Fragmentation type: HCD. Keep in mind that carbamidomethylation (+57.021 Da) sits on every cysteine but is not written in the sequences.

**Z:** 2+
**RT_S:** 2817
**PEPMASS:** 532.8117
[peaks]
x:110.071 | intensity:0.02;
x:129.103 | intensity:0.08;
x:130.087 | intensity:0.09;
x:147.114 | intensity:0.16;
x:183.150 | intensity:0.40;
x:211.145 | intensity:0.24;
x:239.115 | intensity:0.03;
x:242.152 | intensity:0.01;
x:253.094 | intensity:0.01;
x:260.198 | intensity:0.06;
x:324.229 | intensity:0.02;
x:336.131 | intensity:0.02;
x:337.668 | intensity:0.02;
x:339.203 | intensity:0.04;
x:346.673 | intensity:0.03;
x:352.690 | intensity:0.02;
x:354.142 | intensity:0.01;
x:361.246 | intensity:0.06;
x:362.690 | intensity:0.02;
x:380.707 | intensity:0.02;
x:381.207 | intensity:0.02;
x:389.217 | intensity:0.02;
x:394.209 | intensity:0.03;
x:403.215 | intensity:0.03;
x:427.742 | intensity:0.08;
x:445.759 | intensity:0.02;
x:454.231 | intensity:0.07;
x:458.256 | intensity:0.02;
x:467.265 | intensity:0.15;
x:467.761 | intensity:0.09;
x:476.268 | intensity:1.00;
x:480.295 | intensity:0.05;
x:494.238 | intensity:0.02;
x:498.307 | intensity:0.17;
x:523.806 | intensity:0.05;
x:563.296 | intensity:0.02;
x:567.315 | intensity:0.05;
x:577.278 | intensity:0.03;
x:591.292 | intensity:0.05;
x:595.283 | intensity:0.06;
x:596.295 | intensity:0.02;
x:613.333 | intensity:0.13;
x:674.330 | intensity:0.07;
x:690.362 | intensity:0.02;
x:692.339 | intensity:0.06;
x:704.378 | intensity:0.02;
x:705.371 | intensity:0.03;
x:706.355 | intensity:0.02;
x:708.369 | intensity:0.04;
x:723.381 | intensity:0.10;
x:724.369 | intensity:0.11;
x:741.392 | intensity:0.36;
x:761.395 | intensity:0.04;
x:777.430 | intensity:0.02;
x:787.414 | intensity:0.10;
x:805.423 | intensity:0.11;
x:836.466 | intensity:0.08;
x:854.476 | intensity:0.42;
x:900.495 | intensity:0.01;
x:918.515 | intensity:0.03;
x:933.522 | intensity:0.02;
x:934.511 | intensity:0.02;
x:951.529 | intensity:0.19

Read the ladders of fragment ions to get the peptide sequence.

Precursor record: m/z 532.8117 | charge 2+ | neutral mass 1063.609 Da.

y series, C-terminal residue first, counted from water plus a proton (19.018):
y1 147.114: +128.096 = K
y2 260.198: +113.084 = L/I
y3 361.246: +101.048 = T
y4 498.307: +137.061 = H
y5 613.333: +115.026 = D
y6 741.392: +128.059 = Q
y7 854.476: +113.084 = L/I
y8 951.529: +97.053 = P
Remaining mass between the last y ion and MH+: 113.09 = L/I

b ions read from the N-terminal end; the starting point is a proton (1.007):
b2 211.145: +210.138 = a gap consistent with L/I + P
b3 324.229: +113.084 = L/I
b5 567.315: +243.086 = a gap consistent with D + Q, or E + N, or G + W
b6 704.378: +137.063 = H
b7 805.423: +101.045 = T
b8 918.515: +113.092 = L/I
Going from the last b ion to the whole peptide (MH+ minus water): 128.09 = K

The spectrum is assigned to LPLQDHTIK, calculated mass 1063.603 Da. The steps do not tell L from I, so the letters chosen there are not shown by the ladders.

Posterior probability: 99%
Explained peaks: imm H = 110.071 | y1-H2O = 129.103 | y1-NH3 = 130.087 | y1 = 147.114 | a2 = 183.150 | b2 = 211.145 | int. HT = 239.115 | int. LQ = 242.152 | int. DH = 253.094 | y2 = 260.198 | b3 = 324.229 | int. DHT-H2O = 336.131 | int. PLQ = 339.203 | b6^2 = 352.690 | int. DHT = 354.142 | y3 = 361.246 | y6-NH3^2 = 362.690 | b7-H2O^2 = 394.209 | b7^2 = 403.215 | y7^2 = 427.742 | int. PLQD = 454.231 | y8-H2O^2 = 467.265 | y8^2 = 476.268 | y4-H2O = 480.295 | int. LQDH = 494.238 | y4 = 498.307 | precursor-H2O^2 = 523.806 | b5 = 567.315 | int. PLQDH = 591.292 | y5 = 613.333 | int. PLQDHT = 692.339 | b6 = 704.378 | y6-H2O = 723.381 | y6-NH3 = 724.369 | y6 = 741.392 | a7 = 777.430 | b7-H2O = 787.414 | b7 = 805.423 | y7-H2O = 836.466 | y7 = 854.476 | b8-H2O = 900.495 | b8 = 918.515 | y8-H2O = 933.522 | y8-NH3 = 934.511 | y8 = 951.529